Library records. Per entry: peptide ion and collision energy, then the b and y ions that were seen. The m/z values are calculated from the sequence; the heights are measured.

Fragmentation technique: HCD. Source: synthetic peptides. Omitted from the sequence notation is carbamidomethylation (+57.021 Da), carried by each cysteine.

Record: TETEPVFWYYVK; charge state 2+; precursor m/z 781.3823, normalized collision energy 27
```
• (1101.577 999) y8
• (231.098 669) b2
• (551.292 310) y8 2+
• (1331.667 290) y10
• (905.456 200) y6
• (332.145 190) b3
• (572.308 110) y4
• (758.387 110) y5
• (1230.619 110) y9
• (461.188 100) b4
• (409.245 70) y3
• (147.113 50) y1
• (1004.524 50) y7
• (246.181 40) y2
• (804.377 10) b7
```

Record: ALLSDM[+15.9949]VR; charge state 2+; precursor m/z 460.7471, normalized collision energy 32
```
• (623.282 999) y5
• (736.366 799) y6
• (185.128 609) b2
• (536.250 180) y4
• (421.223 110) y3
• (175.119 80) y1
• (368.687 40) y6 2+
• (274.187 30) y2
• (298.213 30) b3
• (849.450 20) y7
```

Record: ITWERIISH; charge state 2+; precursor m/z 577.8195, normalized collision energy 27
```
• (156.077 999) y1
• (912.530 739) b7
• (999.562 739) b8
• (243.109 689) y2
• (521.277 689) y8 2+
• (940.500 609) y7
• (470.754 460) y7 2+
• (1041.548 260) y8
• (215.139 200) b2
• (754.421 180) y6
• (799.446 180) b6
• (625.378 130) y5
• (356.193 80) y3
• (686.362 80) b5
• (400.227 20) b6 2+
• (469.277 20) y4
• (530.261 20) b4
```

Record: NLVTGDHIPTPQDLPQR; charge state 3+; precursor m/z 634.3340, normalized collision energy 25
```
• (837.434 999) y15 2+
• (787.900 739) y14 2+
• (228.134 460) b2
• (427.230 430) y7 2+
• (1051.553 370) y9
• (327.203 270) b3
• (853.453 150) y7
• (628.341 130) y5
• (513.314 120) y4
• (737.376 120) y13 2+
• (400.230 110) y3
• (1048.542 90) b10
• (526.280 70) y9 2+
• (850.442 70) b8
• (756.400 40) y6
• (428.250 30) b4
• (651.352 30) y11 2+
• (524.775 20) b10 2+
• (582.822 20) y10 2+
• (1164.637 20) y10
• (175.119 10) y1
• (694.844 10) b13 2+
• (893.976 10) y16 2+
• (954.500 10) y8
```

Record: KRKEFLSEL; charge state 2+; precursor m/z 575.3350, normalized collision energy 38
```
• (802.493 999) b6
• (689.409 835) b5
• (401.750 698) b6 2+
• (509.788 657) b8 2+
• (132.102 643) y1
• (445.266 561) b7 2+
• (542.341 534) b4
• (1018.568 479) b8
• (889.525 315) b7
• (345.208 233) b5 2+
• (285.203 192) b2
• (413.298 192) b3
• (348.177 110) y3
• (261.145 82) y2
• (1021.568 55) y8
• (271.674 27) b4 2+
```